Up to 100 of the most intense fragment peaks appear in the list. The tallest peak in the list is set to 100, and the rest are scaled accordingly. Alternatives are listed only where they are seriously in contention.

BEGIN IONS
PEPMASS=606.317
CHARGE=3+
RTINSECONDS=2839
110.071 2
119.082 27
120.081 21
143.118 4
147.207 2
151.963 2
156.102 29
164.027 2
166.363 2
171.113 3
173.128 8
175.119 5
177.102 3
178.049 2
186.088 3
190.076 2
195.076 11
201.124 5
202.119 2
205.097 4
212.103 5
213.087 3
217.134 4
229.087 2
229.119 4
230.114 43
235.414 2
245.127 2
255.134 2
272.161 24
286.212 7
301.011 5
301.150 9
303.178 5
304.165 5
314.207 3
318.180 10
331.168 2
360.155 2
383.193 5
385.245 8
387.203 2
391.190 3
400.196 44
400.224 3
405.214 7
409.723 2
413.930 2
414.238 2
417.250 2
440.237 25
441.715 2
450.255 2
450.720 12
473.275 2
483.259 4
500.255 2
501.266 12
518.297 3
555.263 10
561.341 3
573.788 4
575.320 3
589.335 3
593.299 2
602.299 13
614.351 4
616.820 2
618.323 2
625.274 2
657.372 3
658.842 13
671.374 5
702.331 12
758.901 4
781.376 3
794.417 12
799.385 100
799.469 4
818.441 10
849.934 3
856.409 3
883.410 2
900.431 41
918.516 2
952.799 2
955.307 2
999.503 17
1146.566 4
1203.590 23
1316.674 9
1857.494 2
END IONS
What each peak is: 799.385 is y6 | 400.196 is y6++ | 230.114 is b2 | 900.431 is y7 | 440.237 is y3 | 272.161 is internal AK[Lactyl] | 1203.590 is y10 | 120.081 is F immonium | 999.503 is y8 | 602.299 is y10++ | 658.842 is y11++ | 702.331 is y5 | 450.720 is y7++ | 501.266 is b4 | 794.417 is y13++ | 318.180 is internal IGF | 818.441 is b7 | 555.263 is y4 | 301.150 is b3 | 1316.674 is y11 | 385.245 is internal AK[Lactyl]I | 173.128 is internal VT-CO | 286.212 is internal K[Lactyl]I-CO | 405.214 is internal GFVT | 175.119 is y1 | 671.374 is b6 | 201.124 is internal VT | 212.103 is b2-H2O | 303.178 is y2 | 304.165 is internal GFV | 614.351 is b5 | 758.901 is y12++ | 483.259 is b4-H2O | 205.097 is internal GF | 143.118 is internal IG-CO | 573.788 is y9++ | 1146.566 is y9 | 217.134 is internal PF-CO | 391.190 is y6-H2O++ | 171.113 is internal IG | 177.102 is internal GF-CO | 518.297 is internal K[Lactyl]IGF | 849.934 is y14-NH3++ | 314.207 is internal K[Lactyl]I | 781.376 is y6-H2O | 213.087 is b2-NH3 | 360.155 is internal PFD | 245.127 is internal PF | 625.274 is internal PFDHQ | 473.275 is a4 | 450.255 is b8-H2O++ | 417.250 is internal IGFV | 883.410 is y7-NH3 | 409.723 is b7++ | 202.119 is a2 | 500.255 is y8++ | 441.715 is y7-H2O++ | 593.299 is y10-H2O++ | 110.071 is H immonium
Potential peptides:
#1 TQAK[Lactyl]IGFVTPFDHQR (0.45)
#2 TQAK[Lactyl]LGFVTPFDHQR (0.45)
These differ only by I and L, which have the same mass.

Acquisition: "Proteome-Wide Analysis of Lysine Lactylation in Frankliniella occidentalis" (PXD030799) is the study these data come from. Biological source: Frankliniella sp. BIOUG14947-G11. Recorded for this sample: material: whole insect; extract: anti-lactyllysine immunoaffinity enrichment. Digestion of the proteins employed trypsin. For these measurements the instrument was Q Exactive HF and fragmentation was done by HCD.